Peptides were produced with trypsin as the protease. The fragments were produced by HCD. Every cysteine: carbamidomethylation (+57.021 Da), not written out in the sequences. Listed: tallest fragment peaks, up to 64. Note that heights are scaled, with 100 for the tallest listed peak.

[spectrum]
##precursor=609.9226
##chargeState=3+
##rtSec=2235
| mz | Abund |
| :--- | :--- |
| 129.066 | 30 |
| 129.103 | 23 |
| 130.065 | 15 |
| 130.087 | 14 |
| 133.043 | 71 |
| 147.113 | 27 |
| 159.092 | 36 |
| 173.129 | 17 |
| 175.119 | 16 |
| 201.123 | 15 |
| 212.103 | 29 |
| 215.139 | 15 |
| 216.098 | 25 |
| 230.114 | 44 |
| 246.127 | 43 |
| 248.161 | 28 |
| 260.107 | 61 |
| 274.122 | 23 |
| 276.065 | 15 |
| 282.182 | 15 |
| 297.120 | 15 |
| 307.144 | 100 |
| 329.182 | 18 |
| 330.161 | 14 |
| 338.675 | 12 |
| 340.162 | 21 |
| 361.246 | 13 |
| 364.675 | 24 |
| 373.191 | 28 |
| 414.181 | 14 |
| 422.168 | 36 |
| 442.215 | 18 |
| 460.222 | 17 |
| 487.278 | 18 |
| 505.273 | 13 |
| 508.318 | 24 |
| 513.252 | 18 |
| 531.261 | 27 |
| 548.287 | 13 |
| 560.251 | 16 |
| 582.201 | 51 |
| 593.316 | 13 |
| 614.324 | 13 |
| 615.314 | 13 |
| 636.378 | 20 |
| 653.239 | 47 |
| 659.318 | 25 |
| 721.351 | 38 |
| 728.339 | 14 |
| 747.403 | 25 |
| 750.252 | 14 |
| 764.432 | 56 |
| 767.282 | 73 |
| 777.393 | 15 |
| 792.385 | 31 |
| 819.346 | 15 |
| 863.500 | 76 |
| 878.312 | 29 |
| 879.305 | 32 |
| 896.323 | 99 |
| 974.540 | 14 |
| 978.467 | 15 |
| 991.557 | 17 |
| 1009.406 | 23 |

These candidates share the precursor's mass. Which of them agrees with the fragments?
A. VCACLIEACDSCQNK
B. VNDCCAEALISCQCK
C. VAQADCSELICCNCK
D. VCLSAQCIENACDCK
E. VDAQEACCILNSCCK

D, peptide VCLSAQCIENACDCK. Matched b and y ions stand at 2 for A, 2 for B, 2 for C, 14 for D and 2 for E.

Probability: 99%
Fragment annotation:
307.144: y2
896.323: y7
767.282: y6
133.043: C(cam) immonium
260.107: b2
582.201: y4
653.239: y5
246.127: int CL-28
422.168: y3
879.305: y7-17
878.312: y7-18
373.191: b3
531.261: b5
147.113: y1
659.318: b6
1009.406: y8
274.122: int CL
129.103: y1-18
513.252: b5-18
442.215: b4-18
460.222: b4
173.129: int LS-28
819.346: b7
276.065: int CD
201.123: int LS
130.087: y1-17
750.252: y6-17
Probable co-eluting peptide: GATQVQQFLTK (2+), giving b2 129.066, b3 230.114, y2 248.161, y3 361.246, y6 764.432, y7 863.500, y8 991.557